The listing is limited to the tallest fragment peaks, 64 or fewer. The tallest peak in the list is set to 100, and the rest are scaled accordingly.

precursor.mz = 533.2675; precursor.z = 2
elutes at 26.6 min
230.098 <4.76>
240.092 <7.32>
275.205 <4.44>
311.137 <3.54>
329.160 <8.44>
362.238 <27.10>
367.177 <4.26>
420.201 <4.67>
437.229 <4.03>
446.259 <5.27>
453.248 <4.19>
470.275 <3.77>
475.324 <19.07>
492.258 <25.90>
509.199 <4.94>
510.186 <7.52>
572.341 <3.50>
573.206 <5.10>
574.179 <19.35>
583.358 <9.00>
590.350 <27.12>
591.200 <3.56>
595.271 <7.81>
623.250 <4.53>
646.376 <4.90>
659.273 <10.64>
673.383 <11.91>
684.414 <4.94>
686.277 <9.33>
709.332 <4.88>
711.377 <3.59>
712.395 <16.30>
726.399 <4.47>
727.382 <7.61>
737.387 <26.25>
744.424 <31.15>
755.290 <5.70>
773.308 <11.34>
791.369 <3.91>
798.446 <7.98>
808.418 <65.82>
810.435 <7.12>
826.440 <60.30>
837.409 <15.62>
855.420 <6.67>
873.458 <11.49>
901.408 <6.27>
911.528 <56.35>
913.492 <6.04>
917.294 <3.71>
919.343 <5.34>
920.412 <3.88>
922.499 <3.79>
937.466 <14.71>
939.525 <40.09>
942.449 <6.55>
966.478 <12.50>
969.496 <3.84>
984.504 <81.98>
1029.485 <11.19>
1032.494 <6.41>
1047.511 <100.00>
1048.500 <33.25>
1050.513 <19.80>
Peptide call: QEAM[Oxidation]DISKK
Confidence: very strong
Modifications: oxidation on M4
Elemental formula: C43H76N12O17S
Theoretical neutral mass: 1064.5172 Da
Precursor mass error: +3.0 ppm
Share of listed intensity explained: 31%
Source protein: 14-3-3 protein sigma (SFN, P31947)
Residues: 152-160
Precursor neutral mass: 1064.520 Da
Residues the ladder does not order: none
Annotation: 275.21 y2 | 311.14 b3-H2O | 362.24 y3 | 475.32 y4 | 572.34 y5-H2O | 573.21 b5-H2O | 574.18 b5-NH3 | 590.35 y5 | 591.20 b5 | 673.38 y6-CH4SO | 686.28 b6-H2O | 737.39 y6 | 744.42 y7-CH4SO | 773.31 b7-H2O | 808.42 y7 | 855.42 b8-CH4SO | 901.41 b8-H2O | 937.47 y8

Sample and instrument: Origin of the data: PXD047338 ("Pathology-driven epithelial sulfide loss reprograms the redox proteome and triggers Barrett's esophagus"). Taxonomy: Homo sapiens. Recorded for this sample: material: esophageal biopsy. Proteins were digested with trypsin. These spectra were measured on timsTOF Pro 2.